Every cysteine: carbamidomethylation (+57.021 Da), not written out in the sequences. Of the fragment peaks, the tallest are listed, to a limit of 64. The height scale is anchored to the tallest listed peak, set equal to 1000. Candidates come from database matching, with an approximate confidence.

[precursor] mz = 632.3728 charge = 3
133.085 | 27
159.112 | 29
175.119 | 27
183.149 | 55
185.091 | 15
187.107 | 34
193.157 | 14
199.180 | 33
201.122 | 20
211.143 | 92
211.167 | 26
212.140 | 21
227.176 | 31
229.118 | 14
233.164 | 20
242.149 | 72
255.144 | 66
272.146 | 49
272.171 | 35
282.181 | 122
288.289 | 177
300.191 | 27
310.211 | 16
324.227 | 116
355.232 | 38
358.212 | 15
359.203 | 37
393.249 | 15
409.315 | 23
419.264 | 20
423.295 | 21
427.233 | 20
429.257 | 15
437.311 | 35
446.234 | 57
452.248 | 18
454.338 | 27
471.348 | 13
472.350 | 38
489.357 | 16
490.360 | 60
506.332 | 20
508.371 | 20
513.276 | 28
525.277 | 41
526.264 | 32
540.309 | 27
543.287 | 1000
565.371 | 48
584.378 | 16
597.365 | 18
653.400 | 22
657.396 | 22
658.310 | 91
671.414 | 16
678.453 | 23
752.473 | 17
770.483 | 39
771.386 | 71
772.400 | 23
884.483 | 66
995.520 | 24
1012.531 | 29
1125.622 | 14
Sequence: VSLFPLLLQLLDPSSPR, high
Cleavages seen: 12 of 16; Measured neutral mass: 1894.097 Da; Termini: one end was not made by the enzyme; Order not fixed by the main ion series: V1-S2, F4-L6
Marked peaks: 159.112 -> a2, 175.119 -> y1, 183.149 -> internal-PL-CO, 185.091 -> internal-PS, 187.107 -> b2, 199.180 -> internal-LL-CO, 201.122 -> internal-SL, 211.143 -> internal-PL, 227.176 -> internal-LL, 229.118 -> internal-LD, 242.149 -> internal-LQ, 255.144 -> y2-NH3, 272.146 -> y5++, 272.171 -> y2, 282.181 -> b3-H2O, 300.191 -> b3, 324.227 -> internal-PLL, 355.232 -> internal-LLQ, 358.212 -> internal-LFP, 359.203 -> y3, 437.311 -> internal-PLLL, 446.234 -> y4, 525.277 -> y5-H2O, 526.264 -> y5-NH3, 543.287 -> y5, 565.371 -> internal-PLLLQ, 657.396 -> b6, 658.310 -> y6, 678.453 -> internal-PLLLQL, 752.473 -> b7-H2O, 770.483 -> b7, 884.483 -> y8, 995.520 -> y9-NH3, 1012.531 -> y9, 1125.622 -> y10

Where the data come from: The digestion used trypsin. Fragmentation | HCD.